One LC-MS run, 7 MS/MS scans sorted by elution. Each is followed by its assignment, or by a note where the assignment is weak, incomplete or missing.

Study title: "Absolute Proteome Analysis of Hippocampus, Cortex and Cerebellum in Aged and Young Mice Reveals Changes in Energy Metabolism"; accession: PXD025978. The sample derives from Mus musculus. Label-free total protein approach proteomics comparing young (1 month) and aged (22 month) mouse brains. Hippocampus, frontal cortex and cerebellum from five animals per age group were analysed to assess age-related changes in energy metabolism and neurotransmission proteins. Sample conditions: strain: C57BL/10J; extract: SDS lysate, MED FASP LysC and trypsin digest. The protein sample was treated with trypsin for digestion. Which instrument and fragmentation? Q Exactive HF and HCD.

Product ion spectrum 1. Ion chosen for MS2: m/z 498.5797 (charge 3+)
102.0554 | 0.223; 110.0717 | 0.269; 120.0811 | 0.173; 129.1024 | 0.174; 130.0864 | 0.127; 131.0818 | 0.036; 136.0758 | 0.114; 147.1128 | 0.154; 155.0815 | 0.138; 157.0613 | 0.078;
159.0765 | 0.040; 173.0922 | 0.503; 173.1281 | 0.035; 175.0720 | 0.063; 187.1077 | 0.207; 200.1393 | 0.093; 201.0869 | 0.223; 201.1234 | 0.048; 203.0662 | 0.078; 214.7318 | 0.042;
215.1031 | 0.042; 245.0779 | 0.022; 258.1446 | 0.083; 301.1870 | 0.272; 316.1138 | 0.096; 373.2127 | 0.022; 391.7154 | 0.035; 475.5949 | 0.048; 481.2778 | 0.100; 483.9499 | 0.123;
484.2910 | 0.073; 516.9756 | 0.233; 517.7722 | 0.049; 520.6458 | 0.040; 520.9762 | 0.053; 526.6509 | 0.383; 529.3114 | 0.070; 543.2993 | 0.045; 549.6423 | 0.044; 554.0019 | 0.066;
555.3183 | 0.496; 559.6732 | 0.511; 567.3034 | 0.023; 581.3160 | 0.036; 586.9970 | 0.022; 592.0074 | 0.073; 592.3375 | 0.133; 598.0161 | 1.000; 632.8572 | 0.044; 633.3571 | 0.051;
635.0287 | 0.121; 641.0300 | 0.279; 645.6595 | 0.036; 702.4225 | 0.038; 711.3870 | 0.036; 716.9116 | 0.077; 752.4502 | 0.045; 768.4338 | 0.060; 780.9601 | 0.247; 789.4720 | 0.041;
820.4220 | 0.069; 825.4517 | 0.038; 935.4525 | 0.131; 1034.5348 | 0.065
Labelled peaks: 147.1128 (y1 +K); 529.3114 (y4 +PRE); 820.4220 (y7 +GSF); 935.4525 (y8 +D); 1034.5348 (y9 +V); 517.7722 (y9 2+); 567.3034 (y10 2+ +V); 203.0662 (b2 +SD); 129.1024 (y1-H2O); 130.0864 (y1-NH3); 258.1446 (y2-H2O); 175.0720 (a2); 102.0554 (imm E); 120.0811 (imm F)
Proposed peptide: SDSAVVDGSFPREK
Chance of being right: 0.90
Source protein: NHL repeat-containing protein 2 (Nhlrc2, Q8BZW8) | Order not fixed by the main ion series: S1-D2, S3-A4, G8-F10, P11-E13

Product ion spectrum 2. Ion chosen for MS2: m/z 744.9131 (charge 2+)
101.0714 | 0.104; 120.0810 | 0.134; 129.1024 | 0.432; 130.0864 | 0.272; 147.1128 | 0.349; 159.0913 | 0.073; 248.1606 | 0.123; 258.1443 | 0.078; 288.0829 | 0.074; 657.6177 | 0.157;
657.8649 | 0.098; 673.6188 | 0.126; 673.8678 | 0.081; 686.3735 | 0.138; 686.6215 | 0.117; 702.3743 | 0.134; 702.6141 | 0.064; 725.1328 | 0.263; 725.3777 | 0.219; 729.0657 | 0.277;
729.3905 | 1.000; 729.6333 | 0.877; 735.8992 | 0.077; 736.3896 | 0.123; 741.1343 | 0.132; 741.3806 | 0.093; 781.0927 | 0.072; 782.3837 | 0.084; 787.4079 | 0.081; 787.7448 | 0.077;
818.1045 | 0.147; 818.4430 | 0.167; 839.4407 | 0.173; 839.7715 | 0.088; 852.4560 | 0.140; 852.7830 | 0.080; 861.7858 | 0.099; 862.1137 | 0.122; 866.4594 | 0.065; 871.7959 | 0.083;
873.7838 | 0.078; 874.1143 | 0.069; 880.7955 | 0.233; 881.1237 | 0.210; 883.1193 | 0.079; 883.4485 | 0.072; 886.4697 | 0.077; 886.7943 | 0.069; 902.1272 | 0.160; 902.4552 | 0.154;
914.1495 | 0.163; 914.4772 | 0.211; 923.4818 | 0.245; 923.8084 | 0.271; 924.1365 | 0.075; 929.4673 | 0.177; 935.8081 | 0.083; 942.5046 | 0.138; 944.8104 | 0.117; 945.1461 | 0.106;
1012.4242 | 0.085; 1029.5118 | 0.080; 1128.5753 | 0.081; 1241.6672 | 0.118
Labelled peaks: 147.1128 (y1 +K); 248.1606 (y2 +T); 942.5046 (b9); 1128.5753 (b10 +W); 1241.6672 (b11 +L); 130.0864 (y1-NH3); 886.4697 (y7-NH3); 657.8649 (y11-H2O 2+); 686.3735 (y12-H2O 2+); 129.1024 (a2); 735.8992 (prec-H2O 2+); 736.3896 (prec-NH3 2+); 159.0913 (imm W)
Proposed peptide: VGVSSRINEWLTK
Chance of being right: 0.90
Source protein: Caldesmon 1 (Cald1, E9QA15) | Order not fixed by the main ion series: V1-E9

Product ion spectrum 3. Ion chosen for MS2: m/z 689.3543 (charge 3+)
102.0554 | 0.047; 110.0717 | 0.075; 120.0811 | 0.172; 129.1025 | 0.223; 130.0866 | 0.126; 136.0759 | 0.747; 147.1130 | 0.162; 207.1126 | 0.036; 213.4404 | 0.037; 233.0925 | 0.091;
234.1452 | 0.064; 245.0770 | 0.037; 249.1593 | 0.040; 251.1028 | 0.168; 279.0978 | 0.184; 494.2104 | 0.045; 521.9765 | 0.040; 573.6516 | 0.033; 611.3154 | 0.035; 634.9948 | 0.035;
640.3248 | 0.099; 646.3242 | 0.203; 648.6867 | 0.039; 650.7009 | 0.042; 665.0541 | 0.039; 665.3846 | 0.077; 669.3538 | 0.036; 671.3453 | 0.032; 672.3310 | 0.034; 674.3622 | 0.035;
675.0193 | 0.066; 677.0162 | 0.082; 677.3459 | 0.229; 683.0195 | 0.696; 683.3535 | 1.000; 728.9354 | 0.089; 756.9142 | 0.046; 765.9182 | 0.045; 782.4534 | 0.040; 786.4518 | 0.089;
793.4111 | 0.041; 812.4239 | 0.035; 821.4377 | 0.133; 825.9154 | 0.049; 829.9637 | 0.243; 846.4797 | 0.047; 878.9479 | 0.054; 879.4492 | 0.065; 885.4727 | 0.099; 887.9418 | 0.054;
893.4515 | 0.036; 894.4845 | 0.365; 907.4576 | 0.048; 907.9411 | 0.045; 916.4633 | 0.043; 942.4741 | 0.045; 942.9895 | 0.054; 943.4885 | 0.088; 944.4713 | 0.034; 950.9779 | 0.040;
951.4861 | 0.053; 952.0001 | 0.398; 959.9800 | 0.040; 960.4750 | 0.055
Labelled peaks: 147.1130 (y1 +K); 728.9354 (y13 2+); 786.4518 (y14 2+ +D); 829.9637 (y15 2+ +S); 894.4845 (y16 2+ +E); 952.0001 (y17 2+ +D); 279.0978 (b2 +YD); 960.4750 (b17 2+); 129.1025 (y1-H2O); 130.0866 (y1-NH3); 885.4727 (y16-H2O 2+); 942.9895 (y17-H2O 2+); 943.4885 (y17-NH3 2+); 251.1028 (a2); 683.3535 (prec-H2O 3+); 245.0770 (int. DE); 102.0554 (imm E); 136.0759 (imm Y)
Proposed peptide: YDESDNVLIRASRALTDK
Chance of being right: 0.90
Source protein: Mitochondrial import inner membrane translocase subunit TIM44 (Timm44, O35857) | Order not fixed by the main ion series: N6-D17

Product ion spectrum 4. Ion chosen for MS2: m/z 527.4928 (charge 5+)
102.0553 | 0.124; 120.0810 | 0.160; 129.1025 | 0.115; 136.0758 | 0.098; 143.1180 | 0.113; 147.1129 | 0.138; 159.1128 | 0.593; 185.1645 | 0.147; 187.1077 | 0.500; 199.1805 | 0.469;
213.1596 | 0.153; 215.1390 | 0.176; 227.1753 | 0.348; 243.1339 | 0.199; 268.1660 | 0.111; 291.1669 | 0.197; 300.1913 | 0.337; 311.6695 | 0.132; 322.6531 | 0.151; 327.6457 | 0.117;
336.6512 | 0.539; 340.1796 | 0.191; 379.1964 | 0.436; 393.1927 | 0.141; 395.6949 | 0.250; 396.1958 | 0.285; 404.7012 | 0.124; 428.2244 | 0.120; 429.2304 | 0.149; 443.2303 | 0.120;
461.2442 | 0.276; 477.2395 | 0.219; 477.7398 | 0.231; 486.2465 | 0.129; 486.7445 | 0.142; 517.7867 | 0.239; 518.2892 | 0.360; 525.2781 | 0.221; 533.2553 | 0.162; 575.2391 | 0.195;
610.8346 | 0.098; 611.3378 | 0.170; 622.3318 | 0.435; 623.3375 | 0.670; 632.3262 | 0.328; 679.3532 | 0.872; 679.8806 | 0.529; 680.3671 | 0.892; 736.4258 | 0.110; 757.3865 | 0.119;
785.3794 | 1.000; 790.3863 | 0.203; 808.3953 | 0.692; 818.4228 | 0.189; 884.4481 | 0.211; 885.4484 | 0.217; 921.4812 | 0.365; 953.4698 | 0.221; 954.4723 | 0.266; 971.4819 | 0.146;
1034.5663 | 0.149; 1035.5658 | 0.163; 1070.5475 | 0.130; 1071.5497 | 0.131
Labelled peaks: 147.1129 (y1 +K); 533.2553 (y4 +EQE); 632.3262 (y5 +V); 818.4228 (y7 +SV); 623.3375 (b12 2+); 679.8806 (b13 2+ +L); 736.4258 (b14 2+ +I); 129.1025 (y1-H2O); 143.1180 (a2); 102.0553 (imm E)
Proposed peptide: AVDHINSRIAPALISSGISVVEQEK
Chance of being right: 0.90
Source protein: Gamma-enolase (Eno2, P17183) | Order not fixed by the main ion series: A1-A12, S15-I18, S19-V20, E22-E24

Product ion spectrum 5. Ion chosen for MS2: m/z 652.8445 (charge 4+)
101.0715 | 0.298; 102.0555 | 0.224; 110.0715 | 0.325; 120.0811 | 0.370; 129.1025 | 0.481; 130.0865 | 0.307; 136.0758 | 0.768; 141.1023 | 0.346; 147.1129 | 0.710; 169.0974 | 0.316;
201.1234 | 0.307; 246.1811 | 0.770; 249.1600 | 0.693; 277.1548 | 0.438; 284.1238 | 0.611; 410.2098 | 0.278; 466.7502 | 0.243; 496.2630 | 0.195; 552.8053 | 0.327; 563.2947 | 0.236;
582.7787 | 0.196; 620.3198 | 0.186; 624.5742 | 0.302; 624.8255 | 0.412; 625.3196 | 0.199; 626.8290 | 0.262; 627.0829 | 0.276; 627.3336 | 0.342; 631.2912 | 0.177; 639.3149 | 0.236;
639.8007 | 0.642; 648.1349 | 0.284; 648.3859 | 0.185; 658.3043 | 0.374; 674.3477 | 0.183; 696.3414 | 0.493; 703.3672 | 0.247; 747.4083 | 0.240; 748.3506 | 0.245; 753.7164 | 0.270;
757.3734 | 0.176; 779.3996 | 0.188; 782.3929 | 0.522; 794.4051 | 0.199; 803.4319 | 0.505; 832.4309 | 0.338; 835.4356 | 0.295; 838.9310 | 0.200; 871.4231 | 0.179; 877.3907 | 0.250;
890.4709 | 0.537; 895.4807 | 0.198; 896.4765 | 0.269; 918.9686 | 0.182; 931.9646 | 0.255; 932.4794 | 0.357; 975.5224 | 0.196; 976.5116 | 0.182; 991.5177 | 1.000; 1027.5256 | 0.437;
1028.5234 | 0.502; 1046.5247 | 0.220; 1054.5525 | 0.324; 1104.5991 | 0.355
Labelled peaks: 147.1129 (y1 +K); 803.4319 (y7); 890.4709 (y8 +S); 991.5177 (y9 +T); 496.2630 (y9 2+); 1104.5991 (y10 +L); 552.8053 (y10 2+); 782.3929 (y14 2+); 838.9310 (y15 2+ +I); 832.4309 (y22 3+); 624.5742 (y22 4+); 563.2947 (b5); 466.7502 (b8 2+ +IQQ); 639.3149 (b11 2+ +ICE); 696.3414 (b12 2+ +N); 931.9646 (b17 2+); 129.1025 (y1-H2O); 130.0865 (y1-NH3); 101.0715 (imm Q); 102.0555 (imm E); 110.0715 (imm H); 624.8255 (y22 4+ isotope)
Proposed peptide: IPQSHIQQICENILTSGENLSRK
Chance of being right: 0.99
Source protein: Glutathione S-transferase LANCL1 (Lancl1, O89112) | Order not fixed by the main ion series: P2-H5, I6-Q8, C10-E11, E18-R22

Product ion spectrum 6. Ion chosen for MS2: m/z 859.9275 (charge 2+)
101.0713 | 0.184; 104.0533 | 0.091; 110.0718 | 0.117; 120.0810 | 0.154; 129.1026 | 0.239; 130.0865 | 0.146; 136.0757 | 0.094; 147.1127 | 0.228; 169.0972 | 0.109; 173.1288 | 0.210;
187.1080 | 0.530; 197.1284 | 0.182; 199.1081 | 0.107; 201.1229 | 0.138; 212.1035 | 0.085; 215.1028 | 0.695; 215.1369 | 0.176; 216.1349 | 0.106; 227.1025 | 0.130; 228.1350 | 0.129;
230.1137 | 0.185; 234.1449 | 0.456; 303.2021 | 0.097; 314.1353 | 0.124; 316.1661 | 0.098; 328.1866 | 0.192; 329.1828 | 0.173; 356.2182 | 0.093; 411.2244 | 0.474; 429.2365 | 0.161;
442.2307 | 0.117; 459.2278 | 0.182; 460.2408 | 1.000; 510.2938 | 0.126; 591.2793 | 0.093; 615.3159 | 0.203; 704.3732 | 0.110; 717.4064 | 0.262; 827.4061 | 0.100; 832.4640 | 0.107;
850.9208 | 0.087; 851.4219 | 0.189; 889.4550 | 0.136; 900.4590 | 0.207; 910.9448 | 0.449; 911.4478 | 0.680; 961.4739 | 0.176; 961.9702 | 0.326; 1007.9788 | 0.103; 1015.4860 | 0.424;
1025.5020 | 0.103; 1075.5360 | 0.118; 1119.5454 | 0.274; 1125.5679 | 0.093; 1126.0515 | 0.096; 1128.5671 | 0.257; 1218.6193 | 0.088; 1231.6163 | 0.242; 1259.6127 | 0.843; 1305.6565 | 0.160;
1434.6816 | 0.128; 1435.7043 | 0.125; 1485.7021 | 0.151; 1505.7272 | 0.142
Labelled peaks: 147.1127 (y1 +K); 234.1449 (y2 +S); 460.2408 (y4 +PE); 591.2793 (y5 +M); 704.3732 (y6 +L); 900.4590 (b7); 1015.4860 (b8 +D); 1128.5671 (b9 +L); 1259.6127 (b10 +M); 1485.7021 (b12 +PE); 129.1026 (y1-H2O); 130.0865 (y1-NH3); 216.1349 (y2-H2O); 442.2307 (y4-H2O); 1231.6163 (a10); 850.9208 (prec-H2O 2+); 851.4219 (prec-NH3 2+); 314.1353 (int. PES); 104.0533 (imm M)
Proposed peptide: RELSWLDDLMPESK
Chance of being right: 0.90
Order not fixed by the main ion series: R1-D7, P11-E12

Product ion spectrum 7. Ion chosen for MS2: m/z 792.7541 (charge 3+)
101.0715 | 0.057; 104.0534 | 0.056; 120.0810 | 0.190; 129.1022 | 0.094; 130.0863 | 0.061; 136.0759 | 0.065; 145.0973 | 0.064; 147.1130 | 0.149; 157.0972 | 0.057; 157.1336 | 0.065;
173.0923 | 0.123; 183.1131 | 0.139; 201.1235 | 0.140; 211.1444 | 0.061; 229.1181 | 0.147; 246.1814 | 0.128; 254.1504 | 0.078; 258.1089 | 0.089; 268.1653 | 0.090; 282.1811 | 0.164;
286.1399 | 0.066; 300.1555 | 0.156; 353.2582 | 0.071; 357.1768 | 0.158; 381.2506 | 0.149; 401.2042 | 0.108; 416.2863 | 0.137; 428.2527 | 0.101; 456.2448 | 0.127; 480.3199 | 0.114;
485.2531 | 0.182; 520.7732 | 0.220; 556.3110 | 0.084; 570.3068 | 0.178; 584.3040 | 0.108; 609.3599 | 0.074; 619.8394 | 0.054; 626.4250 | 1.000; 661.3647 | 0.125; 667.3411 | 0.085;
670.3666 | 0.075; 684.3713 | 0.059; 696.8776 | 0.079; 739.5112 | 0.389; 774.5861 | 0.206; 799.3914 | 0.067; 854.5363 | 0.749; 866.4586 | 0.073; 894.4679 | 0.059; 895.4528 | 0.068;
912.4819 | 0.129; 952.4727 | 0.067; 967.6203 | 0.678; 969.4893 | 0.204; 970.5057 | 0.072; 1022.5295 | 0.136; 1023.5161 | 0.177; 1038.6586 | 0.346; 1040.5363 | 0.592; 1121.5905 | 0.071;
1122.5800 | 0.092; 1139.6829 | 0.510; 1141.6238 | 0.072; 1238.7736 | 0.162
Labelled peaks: 147.1130 (y1 +K); 1141.6238 (y10); 866.4586 (y16 2+); 229.1181 (b2 +VE); 300.1555 (b3 +A); 129.1022 (y1-H2O); 130.0863 (y1-NH3); 684.3713 (b7-H2O); 201.1235 (a2); 104.0534 (imm M); 120.0810 (imm F)
Proposed peptide: VEAVFVGTGDLFAAMLLAWTHK
Chance of being right: 0.60
Also possible: anything else, 0.40
Further peaks fit a co-eluting peptide: VGEAVQNTLGAVVTAIDIPLGLVK (3+), giving 157.0972 (b2); 246.1814 (y2); 286.1399 (b3); 357.1768 (b4); 416.2863 (y4); 456.2448 (b5); 584.3040 (b6); 626.4250 (y6); 739.5112 (y7); 799.3914 (b8); 854.5363 (y8); 912.4819 (b9); 967.6203 (y9); 1038.6586 (y10); 1040.5363 (b11); 1238.7736 (y12)